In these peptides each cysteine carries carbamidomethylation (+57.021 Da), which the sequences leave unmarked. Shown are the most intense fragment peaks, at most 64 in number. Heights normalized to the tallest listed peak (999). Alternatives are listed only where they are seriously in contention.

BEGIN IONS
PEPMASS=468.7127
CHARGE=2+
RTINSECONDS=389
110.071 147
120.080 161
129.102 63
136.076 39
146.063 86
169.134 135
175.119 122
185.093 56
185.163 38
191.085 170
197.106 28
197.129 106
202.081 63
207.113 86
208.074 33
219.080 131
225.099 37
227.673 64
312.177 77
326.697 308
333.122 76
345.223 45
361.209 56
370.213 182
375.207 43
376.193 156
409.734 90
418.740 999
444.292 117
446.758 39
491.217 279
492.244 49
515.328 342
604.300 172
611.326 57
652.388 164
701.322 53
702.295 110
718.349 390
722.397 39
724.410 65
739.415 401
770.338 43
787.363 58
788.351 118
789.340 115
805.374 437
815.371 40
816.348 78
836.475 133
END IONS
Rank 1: MSNTQAER 95%
Elemental formula: C35H61N13O15S; Calculated mass: 935.4131 Da; Precursor error: -2.4 ppm; Share of listed intensity explained: 25%; Bonds covered: 4 of 7; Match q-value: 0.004
Fragment assignments:
- 175.12: y1
- 604.30: y5
- 718.35: y6
- 805.37: y7
- 219.08: b2
- 333.12: b3
- 701.32: y6-NH3
- 787.36: y7-H2O
- 788.35: y7-NH3
- 191.09: a2
Looks chimeric with: VPSHAVVAR, charge 2, m/z 468.27; its peaks: b2 197.13, y3 345.22, y4 444.29, y5 515.33, y6 652.39, y7 739.42, y8 836.48

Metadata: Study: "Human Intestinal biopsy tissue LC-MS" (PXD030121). The sample was sourced from Homo sapiens. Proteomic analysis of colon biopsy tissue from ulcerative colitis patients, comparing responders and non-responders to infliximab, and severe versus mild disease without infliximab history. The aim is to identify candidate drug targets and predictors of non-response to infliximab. The sample: material: colon biopsy tissue; clinical group: severe ulcerative colitis; treatment: none (no infliximab history). Cleavage enzyme: trypsin. Spectra were acquired by HCD fragmentation; the instrument was Orbitrap Exploris 480.